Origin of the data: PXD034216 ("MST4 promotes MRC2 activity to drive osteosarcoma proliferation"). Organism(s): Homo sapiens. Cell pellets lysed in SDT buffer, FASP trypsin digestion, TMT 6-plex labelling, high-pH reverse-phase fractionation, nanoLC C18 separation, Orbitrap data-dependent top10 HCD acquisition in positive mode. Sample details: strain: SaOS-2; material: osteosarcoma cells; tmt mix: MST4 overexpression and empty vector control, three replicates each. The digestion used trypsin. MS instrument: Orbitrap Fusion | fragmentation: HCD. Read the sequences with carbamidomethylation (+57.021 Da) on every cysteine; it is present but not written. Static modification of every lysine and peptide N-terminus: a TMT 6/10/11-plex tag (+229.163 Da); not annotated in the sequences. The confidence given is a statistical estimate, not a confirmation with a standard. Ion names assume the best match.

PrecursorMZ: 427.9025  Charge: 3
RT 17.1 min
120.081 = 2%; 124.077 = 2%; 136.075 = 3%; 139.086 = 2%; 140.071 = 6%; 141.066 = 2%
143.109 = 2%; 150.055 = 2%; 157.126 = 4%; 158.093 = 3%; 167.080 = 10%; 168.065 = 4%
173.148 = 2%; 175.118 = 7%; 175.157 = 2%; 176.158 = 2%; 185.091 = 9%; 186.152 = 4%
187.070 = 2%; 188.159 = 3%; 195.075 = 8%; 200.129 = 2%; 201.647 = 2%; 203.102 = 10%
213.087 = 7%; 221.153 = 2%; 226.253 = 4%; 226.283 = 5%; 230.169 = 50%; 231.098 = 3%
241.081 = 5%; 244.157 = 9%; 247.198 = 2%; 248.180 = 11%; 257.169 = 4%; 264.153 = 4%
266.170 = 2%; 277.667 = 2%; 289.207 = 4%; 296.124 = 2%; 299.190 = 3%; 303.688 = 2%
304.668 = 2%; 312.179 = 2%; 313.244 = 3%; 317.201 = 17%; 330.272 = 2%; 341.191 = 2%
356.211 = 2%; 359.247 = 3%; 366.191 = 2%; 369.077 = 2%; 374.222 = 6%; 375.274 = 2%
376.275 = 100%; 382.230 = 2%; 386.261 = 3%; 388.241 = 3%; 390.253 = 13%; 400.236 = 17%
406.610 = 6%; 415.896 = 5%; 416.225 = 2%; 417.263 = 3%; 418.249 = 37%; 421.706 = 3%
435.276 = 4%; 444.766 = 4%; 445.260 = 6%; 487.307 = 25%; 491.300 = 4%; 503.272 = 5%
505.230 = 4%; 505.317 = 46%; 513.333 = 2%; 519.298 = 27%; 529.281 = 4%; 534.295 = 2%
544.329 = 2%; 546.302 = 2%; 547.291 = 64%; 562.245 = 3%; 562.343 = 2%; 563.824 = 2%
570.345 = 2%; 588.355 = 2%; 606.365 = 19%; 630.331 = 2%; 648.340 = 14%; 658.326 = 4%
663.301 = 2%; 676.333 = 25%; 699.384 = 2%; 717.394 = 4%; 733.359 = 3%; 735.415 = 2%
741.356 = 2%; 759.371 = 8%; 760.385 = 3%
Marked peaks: {"y1 +K": 376.275, "y2 +E": 505.317, "y3 +T": 606.365, "y3²⁺": 303.688, "b1 +S": 317.201, "b2 +T": 418.249, "b3 +E": 547.291, "b4 +E": 676.333, "y1-NH3": 359.247, "y2-H2O": 487.307, "y2-H2O²⁺": 244.157, "y3-H2O": 588.355, "y4-H2O": 717.394, "b2-H2O": 400.236, "b3-H2O": 529.281, "b4-H2O": 658.326, "b5-H2O": 759.371, "a1": 289.207, "a2": 390.253, "a3": 519.298, "a4": 648.340, "TE-CO internal": 203.102, "TE-H2O internal": 213.087, "TE internal": 231.098, "whole tag": 230.169}
What it could be:
  STEETEK, highly likely, 95%
Modified residues: only the fixed ones; Elemental formula: C48[13C]8H94N10[15N]2O21; Calculated monoisotopic mass: 1280.6866 Da; Protein: Remodeling and spacing factor 1 (RSF1, Q96T23); Species: Homo sapiens; Precursor neutral mass: 1280.686 Da; Order not fixed by the main ion series: none